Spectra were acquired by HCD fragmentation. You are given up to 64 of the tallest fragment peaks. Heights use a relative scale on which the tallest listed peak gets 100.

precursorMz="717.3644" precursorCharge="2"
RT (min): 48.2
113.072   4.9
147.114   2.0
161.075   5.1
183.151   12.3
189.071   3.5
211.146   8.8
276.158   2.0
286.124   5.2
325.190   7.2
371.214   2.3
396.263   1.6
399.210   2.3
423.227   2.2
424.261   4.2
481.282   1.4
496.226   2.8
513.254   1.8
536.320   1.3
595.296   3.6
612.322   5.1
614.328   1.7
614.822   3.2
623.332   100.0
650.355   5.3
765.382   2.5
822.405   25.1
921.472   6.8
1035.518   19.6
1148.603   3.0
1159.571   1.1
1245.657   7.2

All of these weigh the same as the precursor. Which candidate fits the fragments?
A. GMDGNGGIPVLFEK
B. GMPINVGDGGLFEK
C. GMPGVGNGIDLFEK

B - GMPINVGDGGLFEK. b and y ions with a match: 6 for A, 16 for B and 8 for C.

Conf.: 0.99
Assignments:
147.114 → y_1
161.075 → a_2
183.151 → int(PI-CO)
189.071 → b_2
211.146 → int(PI)
276.158 → y_2
286.124 → b_3
325.190 → int(PIN)
371.214 → a_4
399.210 → b_4
423.227 → y_3
424.261 → int(PINV)
481.282 → int(PINVG)
496.226 → b_5-NH3
513.254 → b_5
595.296 → b_6-NH3
612.322 → b_6
614.328 → y_12-H2O²⁺
614.822 → y_12-NH3²⁺
623.332 → y_12²⁺
650.355 → y_6
765.382 → y_7
822.405 → y_8
921.472 → y_9
1035.518 → y_10
1148.603 → y_11
1245.657 → y_12